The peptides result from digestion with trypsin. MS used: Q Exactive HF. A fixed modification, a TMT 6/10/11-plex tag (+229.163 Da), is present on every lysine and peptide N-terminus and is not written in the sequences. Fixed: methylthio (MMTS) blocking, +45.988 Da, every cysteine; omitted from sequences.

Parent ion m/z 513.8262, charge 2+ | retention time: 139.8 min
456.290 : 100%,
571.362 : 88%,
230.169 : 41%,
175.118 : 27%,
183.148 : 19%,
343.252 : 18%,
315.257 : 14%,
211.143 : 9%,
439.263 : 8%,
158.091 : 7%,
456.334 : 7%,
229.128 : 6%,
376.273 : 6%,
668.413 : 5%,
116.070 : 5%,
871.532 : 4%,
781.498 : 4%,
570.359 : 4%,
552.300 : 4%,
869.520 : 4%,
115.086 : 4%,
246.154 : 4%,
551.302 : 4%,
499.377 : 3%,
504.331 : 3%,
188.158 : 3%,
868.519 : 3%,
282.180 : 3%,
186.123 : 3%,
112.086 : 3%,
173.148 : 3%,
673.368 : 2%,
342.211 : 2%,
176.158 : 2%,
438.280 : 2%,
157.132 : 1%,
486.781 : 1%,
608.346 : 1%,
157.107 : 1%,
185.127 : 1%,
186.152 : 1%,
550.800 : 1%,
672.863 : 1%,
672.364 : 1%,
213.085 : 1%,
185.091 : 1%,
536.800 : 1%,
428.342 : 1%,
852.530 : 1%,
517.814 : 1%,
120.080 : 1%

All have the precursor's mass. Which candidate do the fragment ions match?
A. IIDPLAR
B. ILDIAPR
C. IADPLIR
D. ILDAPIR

A
The b and y ion matches total 9 for A, 6 for B, 3 for C and 6 for D.

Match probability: 99%
Matched peaks:
| m/z | ion |
|---|---|
| 175.118 | y1 |
| 246.154 | y2 |
| 456.290 | y4 |
| 343.252 | b1 |
| 456.334 | b2 |
| 571.362 | b3 |
| 668.413 | b4 |
| 781.498 | b5 |
| 852.530 | b6 |
| 157.107 | y1-18 |
| 158.091 | y1-17 |
| 229.128 | y2-17 |
| 342.211 | y3-17 |
| 438.280 | y4-18 |
| 439.263 | y4-17 |
| 315.257 | a1 |
| 428.342 | a2 |
| 157.132 | internal LA-28 |
| 183.148 | internal PL-28 |
| 185.091 | internal DP-28 |
| 185.127 | internal LA |
| 211.143 | internal PL |
| 213.085 | internal DP |
| 282.180 | internal PLA |
| 112.086 | imm R-17 |
| 230.169 | tag ion |